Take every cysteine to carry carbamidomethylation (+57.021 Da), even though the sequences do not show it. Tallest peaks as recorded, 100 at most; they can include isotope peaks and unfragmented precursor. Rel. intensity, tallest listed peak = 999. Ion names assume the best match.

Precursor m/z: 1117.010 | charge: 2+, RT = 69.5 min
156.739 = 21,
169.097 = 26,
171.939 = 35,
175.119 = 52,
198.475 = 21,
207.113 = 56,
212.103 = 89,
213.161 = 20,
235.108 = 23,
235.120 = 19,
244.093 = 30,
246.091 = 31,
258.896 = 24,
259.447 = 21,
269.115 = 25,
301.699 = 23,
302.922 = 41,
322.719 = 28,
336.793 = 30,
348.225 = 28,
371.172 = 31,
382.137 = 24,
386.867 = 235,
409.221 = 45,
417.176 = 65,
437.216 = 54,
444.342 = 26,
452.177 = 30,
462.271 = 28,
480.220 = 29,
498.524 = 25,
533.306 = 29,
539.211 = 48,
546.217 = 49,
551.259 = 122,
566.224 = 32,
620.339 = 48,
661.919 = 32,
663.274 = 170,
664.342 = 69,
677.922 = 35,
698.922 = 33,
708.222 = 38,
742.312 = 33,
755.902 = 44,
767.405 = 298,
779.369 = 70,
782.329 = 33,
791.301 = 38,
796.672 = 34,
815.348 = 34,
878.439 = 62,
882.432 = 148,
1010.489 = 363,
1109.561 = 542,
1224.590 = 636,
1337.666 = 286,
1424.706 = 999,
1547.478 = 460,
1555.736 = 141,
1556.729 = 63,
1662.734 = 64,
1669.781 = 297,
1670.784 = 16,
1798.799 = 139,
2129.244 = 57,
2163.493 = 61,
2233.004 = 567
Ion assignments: y1+ = 175.12 | y4+ = 462.27 | y5+ = 533.31 | y6+ = 620.34 | y7+ = 767.41 | y8+ = 882.43 | y9+ = 1010.49 | y10+ = 1109.56 | y11+ = 1224.59 | y12+ = 1337.67 | y13+ = 1424.71 | y14+ = 1555.74 | y15+ = 1669.78 | b4-H2O+ = 417.18 | b5-H2O+ = 546.22 | b7-H2O+ = 791.30 | precursor+ = 2233.00 | int SF-CO = 207.11 | int SF = 235.11 | int EN = 244.09 | int NM = 246.09 | y14+ M+1 = 1556.73 | y15+ M+1 = 1670.78
Best candidate: EASFENMSLDVQDFSASSLR
Confidence: secure, 99%
Calculated mass: 2232.0005 Da
Share of listed intensity explained: 65%
Bonds covered: 13 of 19
From protein: Replication restart protein PriA (priA, A0A0B7GVM6)
Location: 112-131
Neutral mass: 2232.005 Da

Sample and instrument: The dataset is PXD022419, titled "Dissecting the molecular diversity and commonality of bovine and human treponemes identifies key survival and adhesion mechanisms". Comparative genomics of bovine digital dermatitis treponemes, human treponemes and a bovine gastrointestinal treponeme, supported by shotgun proteomics of the sequenced strains grown in routine culture. Proteomes were used to confirm expression of genes unique to bovine strains, such as the phosphate utilisation cluster and the mannuronic acid sugar pathway. Recorded for this sample: organism: Treponema phagedenis; material: cell pellet. For digestion, trypsin was used. Acquisition instrument: Q Exactive.